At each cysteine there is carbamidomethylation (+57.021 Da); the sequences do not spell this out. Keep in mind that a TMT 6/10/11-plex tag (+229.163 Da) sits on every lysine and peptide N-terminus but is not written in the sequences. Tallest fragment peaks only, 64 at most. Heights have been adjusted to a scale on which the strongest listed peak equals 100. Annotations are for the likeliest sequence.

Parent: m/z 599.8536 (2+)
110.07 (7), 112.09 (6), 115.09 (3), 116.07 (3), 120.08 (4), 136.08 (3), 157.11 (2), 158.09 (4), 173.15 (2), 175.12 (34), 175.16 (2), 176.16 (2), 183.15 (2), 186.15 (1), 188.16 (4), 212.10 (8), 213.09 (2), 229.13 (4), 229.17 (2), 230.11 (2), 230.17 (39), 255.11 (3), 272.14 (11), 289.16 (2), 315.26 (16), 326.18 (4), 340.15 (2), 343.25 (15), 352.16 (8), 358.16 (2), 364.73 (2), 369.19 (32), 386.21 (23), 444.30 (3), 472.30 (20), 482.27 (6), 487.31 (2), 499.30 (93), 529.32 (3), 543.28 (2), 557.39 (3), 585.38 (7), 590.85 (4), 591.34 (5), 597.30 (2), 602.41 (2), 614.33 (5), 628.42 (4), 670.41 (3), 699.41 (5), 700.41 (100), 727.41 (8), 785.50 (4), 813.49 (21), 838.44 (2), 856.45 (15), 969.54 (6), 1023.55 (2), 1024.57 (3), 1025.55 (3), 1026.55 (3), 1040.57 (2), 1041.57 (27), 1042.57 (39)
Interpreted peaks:
175.12	y1 +R
289.16	y2 +N
386.21	y3 +P
499.30	y4 +I
614.33	y5 +D
727.41	y6 +I
856.45	y7 +E
343.25	b1 +I
472.30	b2 +E
585.38	b3 +I
700.41	b4 +D
813.49	b5 +I
157.11	y1-H2O
158.09	y1-NH3
272.14	y2-NH3
369.19	y3-NH3
482.27	y4-NH3
597.30	y5-NH3
838.44	y7-H2O
315.26	a1
444.30	a2
557.39	a3
785.50	a5
590.85	parent-H2O++
591.34	parent-NH3++
212.10	int PN
340.15	int EID-H2O
358.16	int EID
112.09	immonium R-NH3
230.17	tag ion
Match: IEIDIPNR, confident, 99%
PTMs: only the fixed ones; Calculated mass: 1197.6920 Da; Precursor error: +0.5 ppm; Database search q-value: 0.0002

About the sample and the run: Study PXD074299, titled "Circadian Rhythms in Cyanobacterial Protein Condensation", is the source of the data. Sample origin: Synechococcus elongatus PCC 7942 = FACHB-805. The sample: strain: PCC 7942; time: dawn; extract: soluble supernatant fraction. Peptides were generated by digestion with trypsin. Setup: Orbitrap Fusion Lumos, HCD.